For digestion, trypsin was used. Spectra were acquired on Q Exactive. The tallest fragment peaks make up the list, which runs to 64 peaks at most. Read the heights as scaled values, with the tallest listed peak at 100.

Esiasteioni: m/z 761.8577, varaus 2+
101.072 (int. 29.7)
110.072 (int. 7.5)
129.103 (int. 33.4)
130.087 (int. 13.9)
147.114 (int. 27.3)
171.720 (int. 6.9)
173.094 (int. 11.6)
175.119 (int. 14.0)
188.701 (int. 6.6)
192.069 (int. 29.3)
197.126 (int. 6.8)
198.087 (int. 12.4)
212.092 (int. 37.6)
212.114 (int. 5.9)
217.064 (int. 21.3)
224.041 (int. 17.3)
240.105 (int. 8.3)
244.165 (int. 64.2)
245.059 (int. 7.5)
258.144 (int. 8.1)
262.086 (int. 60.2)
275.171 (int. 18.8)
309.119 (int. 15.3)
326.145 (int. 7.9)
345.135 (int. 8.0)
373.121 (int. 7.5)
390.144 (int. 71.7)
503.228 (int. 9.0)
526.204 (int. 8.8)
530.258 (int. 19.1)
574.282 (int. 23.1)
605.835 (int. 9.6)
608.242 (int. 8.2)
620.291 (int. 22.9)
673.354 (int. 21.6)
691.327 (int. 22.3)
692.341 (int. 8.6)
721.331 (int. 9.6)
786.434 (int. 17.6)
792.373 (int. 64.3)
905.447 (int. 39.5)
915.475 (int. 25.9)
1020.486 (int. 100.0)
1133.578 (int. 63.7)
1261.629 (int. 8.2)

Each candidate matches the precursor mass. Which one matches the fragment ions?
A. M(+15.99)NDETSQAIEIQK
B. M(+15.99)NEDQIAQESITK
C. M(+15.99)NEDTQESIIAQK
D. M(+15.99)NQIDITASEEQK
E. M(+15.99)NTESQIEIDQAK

D

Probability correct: 99%
Peak labels: 101.072: imm(Q), 129.103: y1-18, 130.087: y1-17, 147.114: y1, 173.094: internal TA, 198.087: b2-64, 245.059: b2-17, 258.144: y2-17, 262.086: b2, 275.171: y2, 326.145: b3-64, 373.121: b3-17, 390.144: b3, 503.228: b4, 620.291: y5, 691.327: y6, 792.373: y7, 1020.486: y9, 1133.578: y10, 1261.629: y11